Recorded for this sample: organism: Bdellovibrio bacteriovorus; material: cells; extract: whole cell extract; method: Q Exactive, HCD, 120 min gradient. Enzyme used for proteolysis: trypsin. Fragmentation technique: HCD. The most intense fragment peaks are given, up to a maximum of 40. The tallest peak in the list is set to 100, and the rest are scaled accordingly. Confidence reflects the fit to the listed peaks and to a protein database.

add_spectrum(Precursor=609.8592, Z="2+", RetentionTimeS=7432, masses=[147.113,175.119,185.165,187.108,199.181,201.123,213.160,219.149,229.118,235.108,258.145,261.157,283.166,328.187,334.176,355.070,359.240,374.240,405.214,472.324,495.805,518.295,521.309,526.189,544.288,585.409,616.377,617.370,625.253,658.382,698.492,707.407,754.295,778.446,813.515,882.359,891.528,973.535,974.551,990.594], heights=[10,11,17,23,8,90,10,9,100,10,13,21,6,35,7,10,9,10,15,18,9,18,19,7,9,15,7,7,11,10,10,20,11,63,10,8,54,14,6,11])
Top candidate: DLVIAK[+58.0055]FINK, probability 75%
Neutral mass: 1217.704 Da
Annotation: b2 (229.118), a2 (201.123), y6 (778.446), y7 (891.528), b3 (328.187), y2 (261.157), y5 (707.407), y4 (521.309), internal-IAK[+58.0055]F (518.295), internal-LV-CO (185.165), internal-AK[+58.0055]F (405.214), internal-AK[+58.0055] (258.145), y8 (990.594), internal-LV (213.160), y3 (374.240), y1 (147.113), y8^2 (495.805), internal-K[+58.0055]F (334.176)